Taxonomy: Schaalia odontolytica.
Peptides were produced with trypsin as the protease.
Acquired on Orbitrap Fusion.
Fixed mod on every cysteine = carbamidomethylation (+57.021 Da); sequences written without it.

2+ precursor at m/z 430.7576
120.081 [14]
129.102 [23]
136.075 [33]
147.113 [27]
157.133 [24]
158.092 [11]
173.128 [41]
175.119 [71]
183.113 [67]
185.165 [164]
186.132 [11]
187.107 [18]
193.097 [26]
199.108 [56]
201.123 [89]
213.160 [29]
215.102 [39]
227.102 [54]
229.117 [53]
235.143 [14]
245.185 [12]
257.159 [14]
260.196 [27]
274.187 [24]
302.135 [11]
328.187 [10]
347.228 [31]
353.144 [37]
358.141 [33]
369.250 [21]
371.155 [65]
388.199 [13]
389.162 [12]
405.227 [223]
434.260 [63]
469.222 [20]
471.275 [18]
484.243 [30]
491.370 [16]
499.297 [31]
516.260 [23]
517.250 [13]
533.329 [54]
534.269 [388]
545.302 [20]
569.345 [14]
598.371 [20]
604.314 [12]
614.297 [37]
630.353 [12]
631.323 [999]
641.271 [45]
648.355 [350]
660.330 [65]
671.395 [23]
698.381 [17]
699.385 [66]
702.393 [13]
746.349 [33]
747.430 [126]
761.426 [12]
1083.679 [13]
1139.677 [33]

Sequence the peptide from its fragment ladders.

Precursor m/z 430.7576 at 2+ works out to 859.501 Da neutral mass.

y ladder (C-terminus first), start = water + proton (19.018):
y1 147.113: +128.095 = K
y2 260.196: +113.083 = L/I
y3 347.228: +87.032 = S
y4 434.260: +87.032 = S
y5 533.329: +99.069 = V
y6 648.355: +115.026 = D
y7 747.430: +99.075 = V
From: last y ion; to: whole peptide (MH+); difference: 113.08 = L/I

b ladder from the N-terminus, baseline proton = 1.007:
b2 213.160: +212.153 = a gap, perhaps L/I + V
b3 328.187: +115.027 = D

Sequence matched: LVDVSSIK (theoretical mass 859.501 Da). Note that the steps do not separate L from I.

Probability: 99%
Annotated peaks: 129.102 is y1-H2O, 147.113 is y1, 173.128 is internal SI-CO, 183.113 is internal SI-H2O, 185.165 is a2, 187.107 is internal VS, 201.123 is internal SI, 213.160 is b2, 215.102 is internal VD, 260.196 is y2, 302.135 is internal DVS, 328.187 is b3, 347.228 is y3, 434.260 is y4, 533.329 is y5, 631.323 is y6-NH3, 648.355 is y6, 747.430 is y7